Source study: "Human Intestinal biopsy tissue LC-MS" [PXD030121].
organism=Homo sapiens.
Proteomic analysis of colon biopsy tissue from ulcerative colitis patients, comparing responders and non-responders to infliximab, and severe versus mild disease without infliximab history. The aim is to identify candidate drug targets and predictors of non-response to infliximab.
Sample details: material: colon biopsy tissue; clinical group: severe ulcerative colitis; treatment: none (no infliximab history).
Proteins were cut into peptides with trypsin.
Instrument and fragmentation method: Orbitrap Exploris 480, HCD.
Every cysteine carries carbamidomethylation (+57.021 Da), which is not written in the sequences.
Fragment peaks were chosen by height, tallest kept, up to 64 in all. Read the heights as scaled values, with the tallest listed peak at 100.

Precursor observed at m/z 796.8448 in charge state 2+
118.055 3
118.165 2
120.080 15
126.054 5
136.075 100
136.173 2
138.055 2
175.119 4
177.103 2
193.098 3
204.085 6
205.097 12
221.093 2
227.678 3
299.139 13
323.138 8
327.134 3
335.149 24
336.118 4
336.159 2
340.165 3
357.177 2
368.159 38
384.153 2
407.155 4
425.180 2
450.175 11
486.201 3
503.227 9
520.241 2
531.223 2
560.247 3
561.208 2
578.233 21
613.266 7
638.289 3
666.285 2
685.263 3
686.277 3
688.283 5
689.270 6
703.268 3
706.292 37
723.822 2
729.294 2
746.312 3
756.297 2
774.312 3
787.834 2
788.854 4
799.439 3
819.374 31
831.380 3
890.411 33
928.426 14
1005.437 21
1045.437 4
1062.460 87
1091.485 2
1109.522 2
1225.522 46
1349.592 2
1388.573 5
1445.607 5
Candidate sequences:
  FGYYGDALQQDCR (confidence 0.99)
Modifications: only the fixed ones | Molecular formula: C69H97N19O23S | Calculated monoisotopic mass: 1591.6725 Da | Bonds covered: 12 of 12 | Protein: Laminin subunit beta-1 (LAMB1, P07942) | Position in protein: 1014-1026 | Organism: Homo sapiens | Neutral mass: 1591.675 Da | Stretches of unproven order: none
Fragment matches:
118.055 3 unassigned
118.165 2 unassigned
120.080 15 imm(F)
126.054 5 unassigned
136.075 100 imm(Y)
136.173 2 unassigned
138.055 2 unassigned
175.119 4 y1
177.103 2 a2
193.098 3 GY-CO internal
204.085 6 unassigned
205.097 12 b2
221.093 2 GY internal
227.678 3 unassigned
299.139 13 YY-CO internal
323.138 8 unassigned
327.134 3 YY internal
335.149 24 y2
336.118 4 YGD internal
336.159 2 unassigned
340.165 3 a3
357.177 2 GDAL internal
368.159 38 b3
384.153 2 GYY internal
407.155 4 YGDA internal
425.180 2 unassigned
450.175 11 y3
486.201 3 unassigned
503.227 9 y8++
520.241 2 unassigned
531.223 2 b4
560.247 3 unassigned
561.208 2 y4-NH3
578.233 21 y4
613.266 7 y10++
638.289 3 unassigned
666.285 2 unassigned
685.263 3 b6-H2O
686.277 3 y11-NH3++
688.283 5 y5-H2O
689.270 6 y5-NH3
703.268 3 b6
706.292 37 y5
723.822 2 unassigned
729.294 2 unassigned
746.312 3 a7
756.297 2 b7-H2O
774.312 3 b7
787.834 2 p-H2O++
788.854 4 unassigned
799.439 3 unassigned
819.374 31 y6
831.380 3 unassigned
890.411 33 y7
928.426 14 unassigned
1005.437 21 y8
1045.437 4 y9-NH3
1062.460 87 y9
1091.485 2 unassigned
1109.522 2 unassigned
1225.522 46 y10
1349.592 2 unassigned
1388.573 5 y11
1445.607 5 y12